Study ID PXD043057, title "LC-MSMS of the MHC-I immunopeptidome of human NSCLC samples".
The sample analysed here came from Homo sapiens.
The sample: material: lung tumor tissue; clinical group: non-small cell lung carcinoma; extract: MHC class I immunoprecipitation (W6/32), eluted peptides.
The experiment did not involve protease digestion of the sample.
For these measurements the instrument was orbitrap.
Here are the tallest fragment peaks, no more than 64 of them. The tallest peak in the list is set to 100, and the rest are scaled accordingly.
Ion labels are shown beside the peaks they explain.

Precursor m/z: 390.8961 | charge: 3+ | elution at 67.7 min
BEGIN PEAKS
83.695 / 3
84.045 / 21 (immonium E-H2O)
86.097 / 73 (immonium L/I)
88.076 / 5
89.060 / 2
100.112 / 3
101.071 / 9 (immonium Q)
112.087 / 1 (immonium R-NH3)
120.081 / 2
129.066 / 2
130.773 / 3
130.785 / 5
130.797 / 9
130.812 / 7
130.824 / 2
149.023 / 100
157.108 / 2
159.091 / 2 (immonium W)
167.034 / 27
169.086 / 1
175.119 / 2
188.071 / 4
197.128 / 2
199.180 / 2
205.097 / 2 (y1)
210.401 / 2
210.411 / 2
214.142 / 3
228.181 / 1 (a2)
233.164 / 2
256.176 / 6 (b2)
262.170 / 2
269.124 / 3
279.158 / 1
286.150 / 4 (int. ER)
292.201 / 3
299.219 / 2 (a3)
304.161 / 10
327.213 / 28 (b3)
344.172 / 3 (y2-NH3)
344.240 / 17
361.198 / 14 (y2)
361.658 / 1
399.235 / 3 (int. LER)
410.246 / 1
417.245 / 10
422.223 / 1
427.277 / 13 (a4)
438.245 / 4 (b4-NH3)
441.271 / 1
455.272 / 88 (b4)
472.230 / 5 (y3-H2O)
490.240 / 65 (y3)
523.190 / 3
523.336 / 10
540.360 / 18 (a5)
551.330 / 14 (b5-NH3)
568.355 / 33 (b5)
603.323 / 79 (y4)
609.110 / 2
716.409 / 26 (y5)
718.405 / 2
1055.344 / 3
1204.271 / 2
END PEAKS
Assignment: RVAQLLERW [99%]
Modified residues: none
Elemental formula: C53H87N17O13
Monoisotopic mass: 1169.6669 Da
Bond coverage: 7 of 8
Protein match: Plectin (PLEC, Q15149)